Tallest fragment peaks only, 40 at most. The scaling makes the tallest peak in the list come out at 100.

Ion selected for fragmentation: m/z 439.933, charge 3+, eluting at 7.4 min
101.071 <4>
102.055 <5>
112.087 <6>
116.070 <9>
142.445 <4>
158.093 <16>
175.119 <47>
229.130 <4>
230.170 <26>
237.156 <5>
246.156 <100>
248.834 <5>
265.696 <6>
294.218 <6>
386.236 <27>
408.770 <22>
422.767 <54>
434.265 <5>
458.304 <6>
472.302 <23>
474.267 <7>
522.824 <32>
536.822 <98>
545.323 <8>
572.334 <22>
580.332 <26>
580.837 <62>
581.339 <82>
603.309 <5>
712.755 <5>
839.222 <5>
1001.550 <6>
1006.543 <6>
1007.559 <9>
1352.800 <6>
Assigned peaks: y1 +R (175.119), y2 +A (246.156), y4 +VE (474.267), y5 +E (603.309), b1²⁺ +[TMT6plex]-K[TMT6plex] (294.218), b3²⁺ +QE (422.767), b4²⁺ +V (472.302), b5²⁺ +E (536.822), y1-NH3 (158.093), y2-NH3 (229.130), immonium Q (101.071), immonium E (102.055), immonium R-NH3 (112.087), cleaved tag (230.170)
Putative IDs:
1) [TMT6plex]-K[TMT6plex]QEVEAR	99%
Chemical formula: C51[13C]8H102N14[15N]2O17
Theoretical neutral mass: 1316.7818 Da
Share of listed intensity explained: 53%
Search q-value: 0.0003
Protein match: Large ribosomal subunit protein uL23 (rplW, A0A222ETI0)
Protein positions: 4-10
Taxon: Qipengyuania flava

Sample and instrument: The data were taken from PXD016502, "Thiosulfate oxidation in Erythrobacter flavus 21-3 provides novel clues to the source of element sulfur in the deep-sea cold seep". The sample was taken from Qipengyuania flava. Proteins were subjected to digestion with trypsin. Instrument: Q Exactive Plus (fragmentation by HCD).